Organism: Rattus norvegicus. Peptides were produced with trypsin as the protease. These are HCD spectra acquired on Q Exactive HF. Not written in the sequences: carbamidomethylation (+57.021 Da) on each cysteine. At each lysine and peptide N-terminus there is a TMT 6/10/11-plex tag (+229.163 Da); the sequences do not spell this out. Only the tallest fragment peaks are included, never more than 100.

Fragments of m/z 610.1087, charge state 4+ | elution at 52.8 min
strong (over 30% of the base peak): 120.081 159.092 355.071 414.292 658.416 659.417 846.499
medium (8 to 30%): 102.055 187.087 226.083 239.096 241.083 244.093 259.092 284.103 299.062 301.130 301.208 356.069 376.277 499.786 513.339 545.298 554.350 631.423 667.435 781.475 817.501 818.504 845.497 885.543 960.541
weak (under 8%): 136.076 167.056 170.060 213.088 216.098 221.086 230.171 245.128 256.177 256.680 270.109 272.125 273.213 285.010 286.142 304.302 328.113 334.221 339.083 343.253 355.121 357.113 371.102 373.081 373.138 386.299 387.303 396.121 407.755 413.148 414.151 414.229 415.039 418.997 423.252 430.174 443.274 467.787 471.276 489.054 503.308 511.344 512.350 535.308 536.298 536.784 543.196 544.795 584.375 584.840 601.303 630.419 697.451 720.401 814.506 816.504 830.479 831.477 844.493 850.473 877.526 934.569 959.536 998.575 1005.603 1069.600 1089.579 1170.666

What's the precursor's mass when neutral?
2436.406 Da, calculated as (m/z − 1.00728) × 4.

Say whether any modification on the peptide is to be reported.
Yes, it bears oxidation on M15.

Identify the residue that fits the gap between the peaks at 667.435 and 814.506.
Here the gap is 147.071, a match for phenylalanine (F) with its residue mass of 147.068.

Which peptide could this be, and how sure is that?
IPNIFAIGDVVAGPM[+15.9949]LAHK - very high, 99%

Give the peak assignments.
120.081: immonium F
230.171: cleaved tag
343.253: b1
376.277: y1
414.229: y5-NH3++
423.252: y10+++
467.787: y7-CH4SO++
471.276: y6++
499.786: y7++
503.308: y8-CH4SO++
513.339: y2
535.308: y8++
554.350: b3
584.375: y3
584.840: y9++
667.435: b4
697.451: y4
720.401: y12++
814.506: b5
844.493: y5
885.543: b6
934.569: y7-CH4SO
998.575: y7
1005.603: y8-CH4SO
1069.600: y8
1170.666: b9

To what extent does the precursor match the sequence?
Referenced to the computed m/z of 610.1065, the error is +3.6 ppm.

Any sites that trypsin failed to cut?
No missed sites.

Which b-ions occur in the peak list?
b1, b3, b4, b5, b6 and b9.

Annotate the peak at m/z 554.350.
m/z 554.350 is due to b3, that is, the first 3 residues (IPN), charge 1+.